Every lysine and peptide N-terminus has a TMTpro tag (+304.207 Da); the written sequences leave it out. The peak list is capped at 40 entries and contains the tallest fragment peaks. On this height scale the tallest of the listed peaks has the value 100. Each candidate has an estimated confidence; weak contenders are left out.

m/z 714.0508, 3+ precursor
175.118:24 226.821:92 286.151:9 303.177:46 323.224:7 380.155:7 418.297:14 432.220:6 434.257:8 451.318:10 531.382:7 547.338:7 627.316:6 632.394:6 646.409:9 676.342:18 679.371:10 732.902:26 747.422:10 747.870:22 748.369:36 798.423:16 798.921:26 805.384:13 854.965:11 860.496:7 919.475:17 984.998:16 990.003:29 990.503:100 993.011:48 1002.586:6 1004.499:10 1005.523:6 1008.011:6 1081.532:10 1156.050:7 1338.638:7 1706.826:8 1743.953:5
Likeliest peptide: LIDREQYLEMLEQR
Estimated confidence: 99%
Next best: n/a
Calculated monoisotopic mass: 2139.1319 Da
Precursor mass error: -0.6 ppm
Intensity explained: 41%
Backbone bonds with an ion: 11 of 13
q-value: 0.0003
Order not fixed by the main ion series: E5-Q6, Y7-L8
Assignments: y1 = 175.12, y2 = 303.18, y3 = 432.22, y5 = 676.34, y6 = 805.38, y8 = 1081.53, y10 = 1338.64, y11 2+ = 747.87, b1 = 418.30, b2 = 531.38, b3 = 646.41, b9 2+ = 732.90, b10 2+ = 798.42, b11 2+ = 854.97, y2-NH3 = 286.15, y11 2+ isotope = 748.37, b10 2+ isotope = 798.92

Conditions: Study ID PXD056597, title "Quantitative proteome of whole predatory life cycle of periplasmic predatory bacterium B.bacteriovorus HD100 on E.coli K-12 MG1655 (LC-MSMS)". The sample originates from Bdellovibrio bacteriovorus HD100. The sample: strain: HD100 and K-12 MG1655; material: cell pellet; genotype: wild type; medium: Ca/HEPES buffer. Cleavage enzyme: trypsin. Instrument: Orbitrap Fusion Lumos.